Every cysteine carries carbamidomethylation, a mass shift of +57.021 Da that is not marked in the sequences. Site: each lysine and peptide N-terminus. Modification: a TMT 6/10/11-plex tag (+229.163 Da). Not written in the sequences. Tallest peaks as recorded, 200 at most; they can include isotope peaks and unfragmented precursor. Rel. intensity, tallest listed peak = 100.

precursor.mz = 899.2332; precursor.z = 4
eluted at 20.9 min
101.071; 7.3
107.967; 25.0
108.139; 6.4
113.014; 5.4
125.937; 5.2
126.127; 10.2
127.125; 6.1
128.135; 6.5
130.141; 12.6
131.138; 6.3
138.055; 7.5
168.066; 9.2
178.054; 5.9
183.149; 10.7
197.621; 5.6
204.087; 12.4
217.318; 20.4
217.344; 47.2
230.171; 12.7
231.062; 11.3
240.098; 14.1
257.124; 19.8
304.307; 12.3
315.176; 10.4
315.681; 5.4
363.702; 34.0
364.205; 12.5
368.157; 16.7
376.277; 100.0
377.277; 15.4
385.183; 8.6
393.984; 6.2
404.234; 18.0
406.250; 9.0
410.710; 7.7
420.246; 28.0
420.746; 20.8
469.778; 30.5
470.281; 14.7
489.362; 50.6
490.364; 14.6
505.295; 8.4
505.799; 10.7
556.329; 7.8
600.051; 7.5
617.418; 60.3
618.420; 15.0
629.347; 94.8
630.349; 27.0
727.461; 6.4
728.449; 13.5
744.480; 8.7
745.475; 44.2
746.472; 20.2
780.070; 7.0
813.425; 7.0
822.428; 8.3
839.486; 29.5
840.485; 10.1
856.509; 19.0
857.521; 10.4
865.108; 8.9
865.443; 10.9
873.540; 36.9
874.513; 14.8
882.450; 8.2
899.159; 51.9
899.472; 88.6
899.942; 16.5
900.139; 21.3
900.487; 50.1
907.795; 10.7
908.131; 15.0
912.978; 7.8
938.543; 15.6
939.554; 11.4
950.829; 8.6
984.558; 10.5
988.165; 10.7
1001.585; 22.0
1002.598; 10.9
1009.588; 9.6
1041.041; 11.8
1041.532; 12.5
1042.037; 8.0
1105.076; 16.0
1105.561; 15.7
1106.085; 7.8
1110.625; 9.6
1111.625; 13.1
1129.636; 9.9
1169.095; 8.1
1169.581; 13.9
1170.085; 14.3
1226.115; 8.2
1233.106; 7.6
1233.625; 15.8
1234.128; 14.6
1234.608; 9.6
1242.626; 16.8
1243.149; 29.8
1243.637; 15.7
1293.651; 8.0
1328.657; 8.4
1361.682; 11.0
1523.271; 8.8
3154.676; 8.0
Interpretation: SSPQPLVATPSQHHQQQQQQQQQQQIK
Chance of being right: 0.99
Modified residues: only the fixed ones
Elemental formula: C147[13C]8H251N47[15N]2O49
Calculated monoisotopic mass: 3592.8864 Da
Error: +4.8 ppm
Matched intensity: 50%
Bonds covered: 17 of 26
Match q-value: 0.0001
Protein match: CXXC-type zinc finger protein 1 (Cxxc1, F7EKZ5)
Position in protein: 142-168
Species: Rattus norvegicus
Stretches of unproven order: S1-S2, P3-Q4, P5-L6, P10-Q15
What each peak is: imm. Q 101.071 | reporter 126.127 | reporter 127.125 | reporter 128.135 | reporter 130.141 | reporter 131.138 | cleaved tag 230.171 | int. QQ 257.124 | y1 376.277 | y1 M+1 377.277 | int. QQQ 385.183 | b2 404.234 | y2 489.362 | y2 M+1 490.364 | y3 617.418 | y3 M+1 618.420 | b4 629.347 | b4 M+1 630.349 | y4-H2O 727.461 | y4-NH3 728.449 | y4 745.475 | y4 M+1 746.472 | b20(3+) 822.428 | b6 839.486 | b6 M+1 840.485 | y5-NH3 856.509 | b21(3+) 865.108 | b21(3+) M+1 865.443 | y5 873.540 | b22(3+) 907.795 | b22(3+) M+1 908.131 | b15(2+) 912.978 | b7 938.543 | b7 M+1 939.554 | y6-NH3 984.558 | y6 1001.585 | b8 1009.588 | b17(2+) 1041.041 | b18(2+) 1105.076 | b9 1110.625 | b9 M+1 1111.625 | y7 1129.636 | b19(2+) 1169.095 | b20(2+) 1233.106 | y18-H2O(2+) 1233.625 | y18-H2O(2+) M+1 1234.128 | y18(2+) 1242.626 | y20(2+) 1328.657

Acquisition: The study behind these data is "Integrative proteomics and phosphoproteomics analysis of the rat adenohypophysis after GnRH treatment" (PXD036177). organism=Rattus norvegicus. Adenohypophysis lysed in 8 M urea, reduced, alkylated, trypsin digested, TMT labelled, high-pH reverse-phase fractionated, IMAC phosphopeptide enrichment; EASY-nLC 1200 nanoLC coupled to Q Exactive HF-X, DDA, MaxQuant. Conditions of this sample: material: adenohypophysis; multiplexed conditions: negative control and GnRH (gonadorelin) treated. The protease here was trypsin. Fragmentation was carried out by HCD.